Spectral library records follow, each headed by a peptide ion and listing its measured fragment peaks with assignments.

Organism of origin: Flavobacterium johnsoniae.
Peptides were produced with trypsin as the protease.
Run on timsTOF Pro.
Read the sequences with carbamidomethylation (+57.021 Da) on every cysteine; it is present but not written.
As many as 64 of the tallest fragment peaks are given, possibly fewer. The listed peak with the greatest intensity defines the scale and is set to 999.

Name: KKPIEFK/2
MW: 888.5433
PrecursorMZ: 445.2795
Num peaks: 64
208.117 47
222.157 23
229.100 26
245.093 24
294.180 61 y2
298.138 24
321.229 22
340.186 64 internal PIE
341.146 51
342.199 20
359.154 27
360.190 32
365.214 18
366.222 22
381.228 31 y6++
391.208 26
400.188 20
405.212 97 y3-H2O
405.263 21
420.231 23
423.222 86 y3
423.269 41
436.764 39 prec-NH3++
437.218 20
440.289 22
455.230 17
459.310 33
467.337 20 b4
468.280 33 internal KPIE
472.228 18
472.241 18
483.258 24
487.252 28 internal PIEF
487.266 27
496.280 20
500.218 17
504.288 18
515.296 18
534.308 17
536.301 63 y4
560.286 19
561.336 24
586.343 26
591.257 23
596.372 26 b5
598.219 31
614.260 21
615.245 31
615.354 162 y5-H2O
618.346 116
626.356 20
630.421 33
632.271 86
633.361 999 y5
633.394 26
633.450 22
635.360 17
688.445 24
743.444 55 b6
744.458 49
745.356 26
761.456 192 y6
772.440 34
889.547 161 prec
Confidence: secure

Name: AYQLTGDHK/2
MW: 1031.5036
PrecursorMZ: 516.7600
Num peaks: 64
197.127 35
207.111 131 a2
241.079 32
252.134 32
253.093 30 internal DH
270.133 30 y5-H2O++
284.170 69 y2
292.129 29 internal YQ
311.116 32
321.073 32
335.170 60 a3
336.157 35
336.171 74
336.180 33
346.148 28
360.190 64
363.163 171 b3
365.172 33
365.217 36
379.181 29
390.703 178 y7-H2O++
392.699 89
399.708 178 y7++
405.206 52
411.159 45 internal TGDH
415.196 45
419.193 29
421.198 76
433.207 33
443.175 29
456.224 88 y4
464.217 46
472.241 29 y8-H2O++
481.241 185 y8++
482.746 38
486.742 34
491.231 55
496.255 62
498.238 65
508.241 105 prec-NH3++
524.244 61
533.272 28
539.242 34
539.258 43 y5-H2O
542.251 93
557.272 311 y5
608.286 45
625.314 34
634.335 36
635.307 37
652.279 32
652.346 99 y6-H2O
653.287 32
663.300 51
670.352 999 y6
762.370 76
763.387 55
780.397 420 y7-H2O
781.371 129
781.377 126 y7-NH3
782.390 121
798.410 596 y7
801.381 33
817.364 30
Confidence: secure

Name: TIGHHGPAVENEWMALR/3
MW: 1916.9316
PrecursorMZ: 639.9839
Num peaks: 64
314.137 121
361.170 90
362.203 100
363.201 98
372.201 107
373.124 89
373.703 93
379.193 113
383.206 86
386.197 85 b8++
393.689 91
394.704 95
401.174 85
412.149 99
421.729 81
435.729 94 b9++
442.212 87
443.701 87
444.205 93
487.259 86
490.280 363 y4
500.255 260 b10++
510.090 95
516.260 87
530.267 102
531.336 91
543.272 85
545.230 102
546.282 93 b5
557.276 243 b11++
568.936 104
621.800 93 b12++
622.794 111
629.987 103
631.029 104
643.324 114
658.327 89 y11++
659.332 107 y5-NH3
670.322 82
676.360 914 y5
678.364 194
706.824 189
714.370 113
715.348 134
763.397 676
771.391 109 b8
773.869 90
805.404 352 y6
824.887 102
852.391 174
858.881 131
864.361 98
870.464 275 b9
892.441 91
913.834 104
919.435 501 y7
949.449 85
950.452 86
999.502 96 b10
1031.455 86 y8-NH3
1048.485 116 y8
1569.740 195
1899.922 892
1918.946 999
Confidence: secure

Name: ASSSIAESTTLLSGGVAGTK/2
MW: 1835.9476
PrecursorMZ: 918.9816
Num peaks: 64
264.134 291
270.146 203
298.124 214
298.176 200
315.126 585 b4-H2O
322.178 185
333.135 447
333.144 265 b4
376.221 527 y4
386.166 272
400.223 218
401.218 185
410.200 196
417.202 330
418.228 167 a5
428.217 352 b5-H2O
446.227 367 b5
471.254 203
471.299 243
475.285 193 y5
475.302 222
481.234 243
488.238 160
489.257 160
499.263 363
517.266 425 b6
529.261 160
559.274 174
589.329 748 y7
603.238 214
661.353 189
676.355 556 y8
676.379 164
696.324 174
714.408 196
715.327 229 b8-H2O
781.353 211
789.447 214 y9
790.439 440
790.461 254
792.454 283
801.403 164
816.385 425 b9-H2O
881.395 178
901.431 193
901.488 185
902.521 276 y10
909.975 174 prec-H2O++
910.974 243
1003.582 592 y11
1013.490 164
1020.505 203
1030.510 200 b11-H2O
1051.554 218
1072.573 167
1104.619 164 y12
1105.646 160
1143.591 174 b12-H2O
1191.655 999 y13
1248.634 160 b13
1320.689 178 y14
1358.710 207
1391.727 458 y15
1392.748 425
Confidence: secure